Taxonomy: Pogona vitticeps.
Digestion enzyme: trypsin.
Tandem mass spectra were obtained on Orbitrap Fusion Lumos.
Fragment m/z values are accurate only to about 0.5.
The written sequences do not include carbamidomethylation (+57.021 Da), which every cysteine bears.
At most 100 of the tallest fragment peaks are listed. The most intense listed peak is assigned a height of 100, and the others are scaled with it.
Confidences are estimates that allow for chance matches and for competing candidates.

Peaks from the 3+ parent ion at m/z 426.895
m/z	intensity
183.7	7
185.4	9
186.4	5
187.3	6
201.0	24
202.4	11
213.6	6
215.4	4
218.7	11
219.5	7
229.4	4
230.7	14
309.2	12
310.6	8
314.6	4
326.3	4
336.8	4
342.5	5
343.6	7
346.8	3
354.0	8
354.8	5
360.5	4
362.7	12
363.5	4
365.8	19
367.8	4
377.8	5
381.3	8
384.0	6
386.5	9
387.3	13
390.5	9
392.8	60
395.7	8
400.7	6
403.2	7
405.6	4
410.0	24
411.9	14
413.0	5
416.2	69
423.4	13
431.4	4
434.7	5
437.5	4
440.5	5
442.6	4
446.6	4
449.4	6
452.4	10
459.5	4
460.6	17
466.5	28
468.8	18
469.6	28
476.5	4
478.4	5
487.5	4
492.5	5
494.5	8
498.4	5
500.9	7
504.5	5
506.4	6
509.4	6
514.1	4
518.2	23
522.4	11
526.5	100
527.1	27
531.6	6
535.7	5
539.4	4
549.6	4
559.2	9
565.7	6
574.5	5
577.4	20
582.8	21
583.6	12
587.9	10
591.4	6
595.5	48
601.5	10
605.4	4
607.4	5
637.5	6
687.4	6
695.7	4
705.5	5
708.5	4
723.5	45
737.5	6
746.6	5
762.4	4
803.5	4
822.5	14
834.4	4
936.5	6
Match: NLDNVKETFAK (99%)
From protein: Hemoglobin subunit beta-2-like (LOC140701279, A0ABM5FVK9); Organism: Pogona vitticeps; Order not shown by the fragments: T8-K11
Fragment ions: 466.5 -> y4; 595.5 -> y5; 723.5 -> y6; 362.7 -> y6^2; 822.5 -> y7; 411.9 -> y7^2; 936.5 -> y8; 468.8 -> y8^2; 526.5 -> y9^2; 582.8 -> y10^2; 522.4 -> b9-H2O^2